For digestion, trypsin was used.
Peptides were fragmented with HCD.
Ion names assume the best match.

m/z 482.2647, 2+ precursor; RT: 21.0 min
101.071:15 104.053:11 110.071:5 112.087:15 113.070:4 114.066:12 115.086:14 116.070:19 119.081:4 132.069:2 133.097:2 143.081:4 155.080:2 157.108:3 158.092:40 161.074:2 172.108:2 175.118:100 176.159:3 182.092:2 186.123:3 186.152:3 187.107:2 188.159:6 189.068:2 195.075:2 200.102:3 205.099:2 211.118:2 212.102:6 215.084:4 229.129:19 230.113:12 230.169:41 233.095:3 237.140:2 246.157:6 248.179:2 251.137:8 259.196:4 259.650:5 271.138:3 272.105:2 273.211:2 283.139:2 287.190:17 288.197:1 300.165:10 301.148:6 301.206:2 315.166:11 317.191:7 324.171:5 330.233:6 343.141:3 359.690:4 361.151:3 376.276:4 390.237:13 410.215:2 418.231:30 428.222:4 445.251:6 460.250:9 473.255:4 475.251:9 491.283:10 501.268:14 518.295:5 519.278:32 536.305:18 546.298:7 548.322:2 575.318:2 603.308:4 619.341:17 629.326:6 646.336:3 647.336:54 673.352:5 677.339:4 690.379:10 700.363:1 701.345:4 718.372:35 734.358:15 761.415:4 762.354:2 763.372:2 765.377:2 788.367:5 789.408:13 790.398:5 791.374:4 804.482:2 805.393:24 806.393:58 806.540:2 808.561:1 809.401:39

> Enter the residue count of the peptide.
The peptide has 7 residues.

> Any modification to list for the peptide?
Yes, modified as follows: a TMT 6/10/11-plex tag on the N-terminus.

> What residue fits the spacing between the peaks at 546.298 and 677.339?
The gap equals 131.041 and corresponds to methionine (M), which has a residue mass of 131.040.

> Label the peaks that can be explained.
175.118 -> y1 +R, 246.157 -> y2 +A, 317.191 -> y3 +A, 445.251 -> y4 +Q, 546.298 -> y5 +T, 677.339 -> y6 +M, 287.190 -> b1 +[+229.1629]-G, 418.231 -> b2 +M, 519.278 -> b3 +T, 647.336 -> b4 +Q, 718.372 -> b5 +A, 789.408 -> b6 +A, 157.108 -> y1-H2O, 158.092 -> y1-NH3, 229.129 -> y2-NH3, 300.165 -> y3-NH3, 428.222 -> y4-NH3, 501.268 -> b3-H2O, 629.326 -> b4-H2O, 700.363 -> b5-H2O, 701.345 -> b5-NH3, 259.196 -> a1, 390.237 -> a2, 491.283 -> a3, 619.341 -> a4, 690.379 -> a5, 761.415 -> a6, 473.255 -> prec-H2O(2+), 115.086 -> internal-AA-CO, 143.081 -> internal-AA, 172.108 -> internal-QA-CO, 200.102 -> internal-QA, 205.099 -> internal-MT-CO, 212.102 -> internal-TQ-H2O, 215.084 -> internal-MT-H2O, 230.113 -> internal-TQ, 233.095 -> internal-MT, 271.138 -> internal-QAA, 283.139 -> internal-TQA-H2O, 301.148 -> internal-TQA, 343.141 -> internal-MTQ-H2O, 361.151 -> internal-MTQ, 101.071 -> Imm-Q, 104.053 -> Imm-M, 112.087 -> Imm-R-NH3, 230.169 -> intact tag

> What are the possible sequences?
[+229.1629]-GMTQAAR, 0.90

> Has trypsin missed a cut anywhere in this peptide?
The peptide contains none.

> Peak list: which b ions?
b1, b2, b3, b4, b5 and b6.

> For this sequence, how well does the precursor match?
Calc. m/z 482.2658, error -2.3 ppm.

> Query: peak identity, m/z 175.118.
m/z 175.118 is y1: the last residue (R), charge 1+.